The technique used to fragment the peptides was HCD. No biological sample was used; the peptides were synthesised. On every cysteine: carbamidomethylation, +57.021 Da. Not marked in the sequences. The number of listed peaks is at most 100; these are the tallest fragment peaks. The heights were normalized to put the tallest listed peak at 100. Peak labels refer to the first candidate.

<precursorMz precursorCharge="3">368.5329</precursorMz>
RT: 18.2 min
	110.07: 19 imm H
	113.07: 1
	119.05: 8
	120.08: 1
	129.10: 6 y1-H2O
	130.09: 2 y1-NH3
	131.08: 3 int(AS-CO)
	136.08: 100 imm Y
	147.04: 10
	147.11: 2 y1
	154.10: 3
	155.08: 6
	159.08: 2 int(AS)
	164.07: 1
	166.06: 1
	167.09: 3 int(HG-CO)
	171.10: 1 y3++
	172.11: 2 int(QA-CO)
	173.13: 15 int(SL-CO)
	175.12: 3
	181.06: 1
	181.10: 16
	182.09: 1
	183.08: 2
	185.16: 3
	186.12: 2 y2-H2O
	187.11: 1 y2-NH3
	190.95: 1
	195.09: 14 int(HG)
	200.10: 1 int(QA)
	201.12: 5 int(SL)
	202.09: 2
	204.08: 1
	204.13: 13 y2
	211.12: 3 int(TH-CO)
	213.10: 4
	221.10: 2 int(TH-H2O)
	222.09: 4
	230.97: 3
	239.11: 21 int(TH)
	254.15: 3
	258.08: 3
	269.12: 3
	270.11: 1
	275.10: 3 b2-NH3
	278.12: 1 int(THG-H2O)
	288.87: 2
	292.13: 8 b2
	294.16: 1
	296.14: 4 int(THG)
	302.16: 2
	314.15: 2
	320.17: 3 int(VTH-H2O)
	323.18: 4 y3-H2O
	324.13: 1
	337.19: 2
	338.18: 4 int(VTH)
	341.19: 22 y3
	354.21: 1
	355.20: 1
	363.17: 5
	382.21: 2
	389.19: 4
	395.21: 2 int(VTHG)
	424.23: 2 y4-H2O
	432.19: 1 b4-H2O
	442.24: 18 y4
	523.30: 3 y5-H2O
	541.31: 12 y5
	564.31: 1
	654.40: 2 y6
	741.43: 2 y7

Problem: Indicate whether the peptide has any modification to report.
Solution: None to report.

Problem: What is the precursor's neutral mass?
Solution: Evaluating 3 × (m/z − 1.00728) gives 1102.577 Da.

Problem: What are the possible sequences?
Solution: YQASLVTHGK (99%)

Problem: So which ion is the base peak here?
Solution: That's imm Y at m/z 136.08, in other words the immonium ion of tyrosine.

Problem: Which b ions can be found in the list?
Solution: b2.